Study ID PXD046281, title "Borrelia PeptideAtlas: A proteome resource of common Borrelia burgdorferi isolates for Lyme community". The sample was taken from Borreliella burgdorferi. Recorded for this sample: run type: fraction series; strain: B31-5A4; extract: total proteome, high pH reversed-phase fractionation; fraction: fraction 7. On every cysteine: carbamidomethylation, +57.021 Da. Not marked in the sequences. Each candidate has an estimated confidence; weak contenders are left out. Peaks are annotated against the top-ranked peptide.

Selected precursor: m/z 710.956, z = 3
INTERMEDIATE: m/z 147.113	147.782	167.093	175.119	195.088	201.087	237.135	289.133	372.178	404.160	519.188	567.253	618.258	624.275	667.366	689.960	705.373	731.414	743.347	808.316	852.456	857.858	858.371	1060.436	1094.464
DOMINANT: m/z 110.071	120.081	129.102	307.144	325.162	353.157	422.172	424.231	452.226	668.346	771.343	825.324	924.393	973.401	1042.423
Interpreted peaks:
y6+ 825.324
y2+ 307.144
y7+ 924.393
b4+ 353.157
y1-H2O+ 129.102
b8+ 771.343
a4+ 325.162
imm. H 110.071
b5+ 452.226
b10+ 973.401
b11-H2O+ 1042.423
imm. F 120.081
y3+ 422.172
a5+ 424.231
b9+ 858.371
b7+ 624.275
b6+ 567.253
internal-GH 195.088
y1+ 147.113
y2-H2O+ 289.133
b11+ 1060.436
y3-H2O+ 404.160
internal-DCKD 519.188
internal-GH-CO 167.093
y9-CH4SO+ 1094.464
a8+ 743.347
internal-HV 237.135
Peptide call: ASGHVDGFSDSM[+15.9949]VDCKDCK
Confidence: 0.99
Molecular formula: C84H131N25O34S3
Calculated mass: 2129.8452 Da
Matched intensity: 77%
Observed mass: 2129.846 Da
Residues the ladder does not order: A1-H4, D14-K16